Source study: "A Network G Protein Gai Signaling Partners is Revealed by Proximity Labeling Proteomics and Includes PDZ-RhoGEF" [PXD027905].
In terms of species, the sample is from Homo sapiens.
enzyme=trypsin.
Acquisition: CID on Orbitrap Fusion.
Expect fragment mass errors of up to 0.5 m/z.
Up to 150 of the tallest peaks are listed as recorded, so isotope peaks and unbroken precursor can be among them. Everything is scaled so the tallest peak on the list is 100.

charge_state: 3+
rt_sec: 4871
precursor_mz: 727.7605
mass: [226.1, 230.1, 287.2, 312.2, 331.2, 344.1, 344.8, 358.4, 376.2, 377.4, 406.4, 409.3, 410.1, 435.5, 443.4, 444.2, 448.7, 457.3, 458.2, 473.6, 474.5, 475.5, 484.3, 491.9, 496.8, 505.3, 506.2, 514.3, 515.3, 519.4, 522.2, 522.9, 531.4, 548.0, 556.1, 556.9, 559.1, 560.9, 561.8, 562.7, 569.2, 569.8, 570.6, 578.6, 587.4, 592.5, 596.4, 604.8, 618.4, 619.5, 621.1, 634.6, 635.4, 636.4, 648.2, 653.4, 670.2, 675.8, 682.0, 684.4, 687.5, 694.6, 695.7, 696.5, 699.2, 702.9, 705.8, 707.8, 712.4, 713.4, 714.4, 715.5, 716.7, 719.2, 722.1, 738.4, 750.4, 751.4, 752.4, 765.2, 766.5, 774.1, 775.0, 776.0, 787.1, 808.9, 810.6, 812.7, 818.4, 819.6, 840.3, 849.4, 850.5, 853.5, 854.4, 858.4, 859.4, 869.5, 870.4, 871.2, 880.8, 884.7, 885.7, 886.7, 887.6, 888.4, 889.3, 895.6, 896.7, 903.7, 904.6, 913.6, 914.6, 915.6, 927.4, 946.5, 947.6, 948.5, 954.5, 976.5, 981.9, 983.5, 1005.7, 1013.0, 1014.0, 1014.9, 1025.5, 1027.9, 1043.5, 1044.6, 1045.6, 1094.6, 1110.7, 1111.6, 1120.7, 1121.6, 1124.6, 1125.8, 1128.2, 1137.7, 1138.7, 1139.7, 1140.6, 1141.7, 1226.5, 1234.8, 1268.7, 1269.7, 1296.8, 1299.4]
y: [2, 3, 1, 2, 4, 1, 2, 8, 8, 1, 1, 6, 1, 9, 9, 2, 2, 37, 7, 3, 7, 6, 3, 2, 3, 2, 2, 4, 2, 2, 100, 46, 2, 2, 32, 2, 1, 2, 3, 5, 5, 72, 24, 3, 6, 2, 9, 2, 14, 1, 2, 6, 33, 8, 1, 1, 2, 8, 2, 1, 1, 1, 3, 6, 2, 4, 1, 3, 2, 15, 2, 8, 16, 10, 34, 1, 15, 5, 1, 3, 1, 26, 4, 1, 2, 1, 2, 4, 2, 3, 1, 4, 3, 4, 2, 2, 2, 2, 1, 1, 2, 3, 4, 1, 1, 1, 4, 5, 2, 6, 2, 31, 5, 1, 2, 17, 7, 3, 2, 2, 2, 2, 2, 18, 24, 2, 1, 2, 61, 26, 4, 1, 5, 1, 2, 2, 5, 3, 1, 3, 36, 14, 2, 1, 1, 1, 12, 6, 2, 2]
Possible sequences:
1) (+229.16)-K(+229.16)QPTPQPPVDC(+57.02)VK(+229.16)	99%
Mods: a TMT 6/10/11-plex tag on the N-terminus, a TMT 6/10/11-plex tag on K1, carbamidomethylation on C11 and a TMT 6/10/11-plex tag on K13
Formula: C89[13C]12H168N21[15N]3O26S
Error: +0.0 ppm
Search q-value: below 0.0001
Source protein: Loricrin (LORICRIN, P23490)
Protein positions: 6-18
Neutral mass: 2180.260 Da
What each peak is: 522.2 y7++, 569.8 b6++, 1043.5 y7, 457.3 b4++ or y2-H2O, 1138.7 b6, 722.1 p-H2O+++, 635.4 y3, 913.6 b4, 774.1 b10++, 1044.6 y7 isotope, 946.5 y6, 716.7 b9++, 750.4 y4, 1139.7 b6 isotope, 618.4 b7++ or y3-NH3, 1268.7 y9, 636.4 y3 isotope, 715.5 b2, 376.2 y1, 947.6 y6 isotope, 1269.7 y9 isotope, 587.4 b1, 914.6 b4 isotope, 751.4 y4 isotope, 895.6 b4-H2O, 849.4 y5, 850.5 y5 isotope, 896.7 b4-H2O isotope, 377.4 y1 isotope